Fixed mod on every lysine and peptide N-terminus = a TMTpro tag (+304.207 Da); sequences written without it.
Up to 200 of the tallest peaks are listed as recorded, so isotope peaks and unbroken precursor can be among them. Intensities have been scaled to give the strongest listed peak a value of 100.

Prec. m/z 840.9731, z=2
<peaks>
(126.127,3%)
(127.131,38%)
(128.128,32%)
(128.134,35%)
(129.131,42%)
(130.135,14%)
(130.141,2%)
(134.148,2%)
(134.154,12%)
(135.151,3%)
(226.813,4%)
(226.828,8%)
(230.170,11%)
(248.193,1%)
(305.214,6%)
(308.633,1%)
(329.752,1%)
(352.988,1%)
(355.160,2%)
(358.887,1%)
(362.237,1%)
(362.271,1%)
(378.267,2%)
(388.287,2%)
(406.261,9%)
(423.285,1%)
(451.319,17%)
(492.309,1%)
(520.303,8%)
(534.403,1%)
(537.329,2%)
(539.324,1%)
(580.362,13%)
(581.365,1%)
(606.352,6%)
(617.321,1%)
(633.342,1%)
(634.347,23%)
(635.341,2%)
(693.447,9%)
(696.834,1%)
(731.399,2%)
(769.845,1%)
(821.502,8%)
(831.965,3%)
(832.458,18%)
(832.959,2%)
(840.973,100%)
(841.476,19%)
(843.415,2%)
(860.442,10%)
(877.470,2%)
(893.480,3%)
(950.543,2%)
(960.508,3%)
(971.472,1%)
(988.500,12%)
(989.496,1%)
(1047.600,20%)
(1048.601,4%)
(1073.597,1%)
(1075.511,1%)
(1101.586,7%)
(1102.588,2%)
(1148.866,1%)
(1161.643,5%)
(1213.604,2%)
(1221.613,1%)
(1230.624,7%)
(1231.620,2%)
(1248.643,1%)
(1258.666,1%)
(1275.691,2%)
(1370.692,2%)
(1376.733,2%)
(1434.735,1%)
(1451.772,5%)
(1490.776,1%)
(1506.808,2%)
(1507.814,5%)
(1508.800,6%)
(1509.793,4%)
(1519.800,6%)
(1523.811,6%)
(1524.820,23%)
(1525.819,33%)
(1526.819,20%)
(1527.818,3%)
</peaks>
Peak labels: [(451.32, "y1 +K"), (580.36, "y2 +E"), (693.45, "y3 +L"), (821.50, "y4 +Q"), (950.54, "y5 +E"), (1047.60, "y6 +P"), (1161.64, "y7 +N"), (1275.69, "y8 +N"), (406.26, "b1 +T"), (520.30, "b2 +N"), (634.35, "b3 +N"), (731.40, "b4 +P"), (860.44, "b5 +E"), (988.50, "b6 +Q"), (1101.59, "b7 +L"), (1230.62, "b8 +E"), (1258.67, "y8-NH3"), (617.32, "b3-NH3"), (843.42, "b5-NH3"), (971.47, "b6-NH3"), (1213.60, "b8-NH3"), (378.27, "a1"), (492.31, "a2"), (606.35, "a3"), (960.51, "a6"), (831.97, "parent-H2O++"), (832.46, "parent-NH3++"), (840.97, "parent++"), (355.16, "PEQ internal"), (305.21, "tag ion"), (126.13, "reporter"), (127.13, "reporter"), (128.13, "reporter"), (128.13, "reporter"), (129.13, "reporter"), (130.14, "reporter"), (130.14, "reporter"), (134.15, "reporter"), (134.15, "reporter"), (135.15, "reporter"), (581.37, "y2 iso1"), (832.96, "parent-NH3++ iso1"), (841.48, "parent++ iso1"), (989.50, "b6 iso1"), (1048.60, "y6 iso1"), (1102.59, "b7 iso1"), (1231.62, "b8 iso1")]
Putative IDs:
1. TNNPEQLEK: 0.99
Elemental formula: C60[13C]14H123N15[15N]4O24 | Precursor mass error: -1.4 ppm | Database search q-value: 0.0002 | Measured neutral mass: 1679.932 Da | Residues whose order the peaks leave open: none

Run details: The proteins had been digested by trypsin. The instrument in this experiment was Orbitrap Fusion Lumos.